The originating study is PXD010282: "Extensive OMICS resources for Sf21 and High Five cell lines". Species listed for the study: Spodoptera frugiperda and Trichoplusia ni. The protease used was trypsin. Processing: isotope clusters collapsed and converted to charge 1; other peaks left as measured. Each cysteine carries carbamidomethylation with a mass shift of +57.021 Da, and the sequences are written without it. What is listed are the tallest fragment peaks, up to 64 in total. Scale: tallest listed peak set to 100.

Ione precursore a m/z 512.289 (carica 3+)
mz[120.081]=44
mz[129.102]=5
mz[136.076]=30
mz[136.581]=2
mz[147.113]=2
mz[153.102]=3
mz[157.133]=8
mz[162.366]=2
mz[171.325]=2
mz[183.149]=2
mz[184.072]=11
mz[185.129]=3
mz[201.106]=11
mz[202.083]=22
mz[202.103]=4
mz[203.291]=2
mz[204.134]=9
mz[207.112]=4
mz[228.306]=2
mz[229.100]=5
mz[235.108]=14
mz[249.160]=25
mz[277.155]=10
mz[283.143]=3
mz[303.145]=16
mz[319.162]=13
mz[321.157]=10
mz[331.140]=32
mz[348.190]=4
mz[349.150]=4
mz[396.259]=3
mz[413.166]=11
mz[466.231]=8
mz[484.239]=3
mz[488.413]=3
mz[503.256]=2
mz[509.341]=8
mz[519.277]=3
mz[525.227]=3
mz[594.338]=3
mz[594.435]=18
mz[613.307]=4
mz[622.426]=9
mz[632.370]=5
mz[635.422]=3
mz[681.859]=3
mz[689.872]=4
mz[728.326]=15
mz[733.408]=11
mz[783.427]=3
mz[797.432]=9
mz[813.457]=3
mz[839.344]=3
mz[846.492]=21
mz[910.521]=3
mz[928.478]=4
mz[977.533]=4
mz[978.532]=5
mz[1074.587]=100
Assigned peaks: 147.113 (y1), 519.277 (y4), 733.408 (y6), 846.492 (y7), 977.533 (y8), 1074.587 (y9), 594.338 (y10++), 277.155 (b2), 348.190 (b3), 129.102 (y1-H2O), 249.160 (a2), 136.076 (immonium Y), 978.532 (y8 isotope)
Peptide: IYALPMLTIKEDK
Est. probability: 99%
Close rivals: n/a
Mods: none
Formula: C71H119N15O20S
Monoisotopic mass: 1533.8477 Da
Explained intensity: 39%
Precursor neutral mass: 1533.845 Da
Order not shown by the fragments: I1-Y2, T8-I9, K10-D12